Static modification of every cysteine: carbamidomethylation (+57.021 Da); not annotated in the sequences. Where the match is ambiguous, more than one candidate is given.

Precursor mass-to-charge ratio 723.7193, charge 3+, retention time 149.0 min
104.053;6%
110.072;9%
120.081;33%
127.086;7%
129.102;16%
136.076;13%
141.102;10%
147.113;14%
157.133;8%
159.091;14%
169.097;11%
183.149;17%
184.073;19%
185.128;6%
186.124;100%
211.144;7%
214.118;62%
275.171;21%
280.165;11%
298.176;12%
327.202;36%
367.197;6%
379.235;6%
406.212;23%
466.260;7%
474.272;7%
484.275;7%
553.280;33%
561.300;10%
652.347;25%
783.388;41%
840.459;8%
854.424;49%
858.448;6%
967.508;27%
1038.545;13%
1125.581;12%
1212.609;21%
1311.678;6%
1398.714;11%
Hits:
- NVLFSPISVSSALAMVFMGAK: 99%
Modifications: none
Molecular formula: C99H161N23O27S2
Precursor mass error: -0.6 ppm
Intensity explained: 86%
Bonds covered: 17 of 20
Species: Mus musculus
Neutral mass: 2168.136 Da
Explained peaks:
104.053;6% immonium M
110.072;9% n/a
120.081;33% immonium F
127.086;7% n/a
129.102;16% y1-H2O
136.076;13% n/a
141.102;10% n/a
147.113;14% y1
157.133;8% internal-AL-CO
159.091;14% n/a
169.097;11% n/a
183.149;17% internal-PI-CO
184.073;19% n/a
185.128;6% internal-AL
186.124;100% a2
211.144;7% internal-PI
214.118;62% b2
275.171;21% y3
280.165;11% internal-SPI-H2O
298.176;12% internal-SPI
327.202;36% b3
367.197;6% n/a
379.235;6% n/a
406.212;23% y4
466.260;7% n/a
474.272;7% b4
484.275;7% internal-PISVS
553.280;33% y5
561.300;10% b5
652.347;25% y6
783.388;41% y7
840.459;8% b8-H2O
854.424;49% y8
858.448;6% n/a
967.508;27% y9
1038.545;13% y10
1125.581;12% y11
1212.609;21% y12
1311.678;6% y13
1398.714;11% y14

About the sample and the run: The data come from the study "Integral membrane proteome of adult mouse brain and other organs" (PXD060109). Sample species: Mus musculus. Sample details: genotype: wild type; material: lung; extract: integral membrane fraction (carbonate-extracted); time: adult. The proteins were cleaved with trypsin.